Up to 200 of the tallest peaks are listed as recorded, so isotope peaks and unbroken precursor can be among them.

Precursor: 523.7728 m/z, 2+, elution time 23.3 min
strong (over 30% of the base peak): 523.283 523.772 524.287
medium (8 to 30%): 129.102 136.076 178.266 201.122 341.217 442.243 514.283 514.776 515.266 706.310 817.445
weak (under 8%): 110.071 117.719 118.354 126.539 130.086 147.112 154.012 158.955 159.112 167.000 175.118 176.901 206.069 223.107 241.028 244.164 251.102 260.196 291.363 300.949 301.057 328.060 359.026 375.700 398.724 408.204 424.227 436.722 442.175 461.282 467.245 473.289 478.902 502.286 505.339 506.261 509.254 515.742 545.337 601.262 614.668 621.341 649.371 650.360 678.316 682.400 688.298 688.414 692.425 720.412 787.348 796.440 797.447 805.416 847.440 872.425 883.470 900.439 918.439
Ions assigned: 147.112 is y1 +K, 260.196 is y2 +L, 545.337 is y4 +RE, 682.400 is y5 +H, 796.440 is y6 +N, 398.724 is y6²⁺, 883.470 is y7 +S, 442.243 is y7²⁺, 251.102 is b2 +YS, 787.348 is b6, 900.439 is b7 +L, 129.102 is y1-H2O, 130.086 is y1-NH3, 223.107 is a2, 515.266 is p-NH3²⁺, 523.772 is p²⁺, 110.071 is H immonium, 136.076 is Y immonium, 797.447 is y6 isotope
Plausible peptides:
1. YSNHRELK (0.99)
Modifications: none | Formula: C45H71N15O14 | Error: +0.5 ppm | Intensity explained: 35% | Backbone bonds with an ion: 6 of 7 | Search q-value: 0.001 | Protein's organism: Homo sapiens | Neutral mass: 1045.531 Da

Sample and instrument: Species of origin: Homo sapiens. The sample: clinical group: acute myeloid leukemia; extract: HLA-bound peptides (immunoprecipitation). Enzyme: none (no digestion step). How were the ions fragmented? By HCD.